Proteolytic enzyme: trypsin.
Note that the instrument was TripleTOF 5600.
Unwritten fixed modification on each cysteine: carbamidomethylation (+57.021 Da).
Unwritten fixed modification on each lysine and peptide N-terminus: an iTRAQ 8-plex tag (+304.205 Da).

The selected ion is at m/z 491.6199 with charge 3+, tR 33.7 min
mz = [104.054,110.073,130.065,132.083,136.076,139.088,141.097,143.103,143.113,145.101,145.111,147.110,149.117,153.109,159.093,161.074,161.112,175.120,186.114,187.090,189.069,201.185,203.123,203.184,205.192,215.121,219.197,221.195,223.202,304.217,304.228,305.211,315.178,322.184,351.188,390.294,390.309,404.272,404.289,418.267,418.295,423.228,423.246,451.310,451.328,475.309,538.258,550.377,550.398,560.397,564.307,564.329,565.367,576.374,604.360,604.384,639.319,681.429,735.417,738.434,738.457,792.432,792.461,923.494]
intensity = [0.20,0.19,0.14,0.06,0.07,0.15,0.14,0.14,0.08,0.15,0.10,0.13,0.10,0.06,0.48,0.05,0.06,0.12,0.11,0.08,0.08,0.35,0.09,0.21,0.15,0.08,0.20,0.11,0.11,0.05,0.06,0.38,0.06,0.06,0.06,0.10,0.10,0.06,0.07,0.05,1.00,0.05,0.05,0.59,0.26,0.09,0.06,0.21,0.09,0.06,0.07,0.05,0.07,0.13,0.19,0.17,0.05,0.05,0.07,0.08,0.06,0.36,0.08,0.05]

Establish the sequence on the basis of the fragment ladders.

The precursor at m/z 491.6199, charge 3+, has a neutral mass of 1471.838 Da.

y fragments, read from the C-terminus, starting with one water and one proton (19.018):
y1 451.310: +432.292 = K(+304.21)
y2 550.377: +99.067 = V
y3 681.429: +131.052 = M
y4 738.457: +57.028 = G
The gap from the last y ion to the whole peptide (MH+) is 734.39, which corresponds to a gap, not read here

Starting from a proton (1.007), the b series reads from the N-terminus:
b1 418.295: +417.288 = L/I with the terminal +304.21
b2 604.384: +186.089 = W
b3 735.417: +131.033 = M
b4 792.432: +57.015 = G
The gap from the last b ion to the whole peptide (MH+, less water) is 662.40, which corresponds to a gap, not read here

The assignment is IWMGMVK, and calculation gives its mass as 1471.850 Da. The masses do not tell L from I, so that choice is not read from the ladders.

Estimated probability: 99%
Assigned peaks: 451.31 = y1, 550.38 = y2, 681.43 = y3, 738.46 = y4, 418.30 = b1, 604.38 = b2, 735.42 = b3, 792.43 = b4, 923.49 = b5, 390.31 = a1, 576.37 = a2, 104.05 = imm(M), 159.09 = imm(W), 305.21 = cleaved tag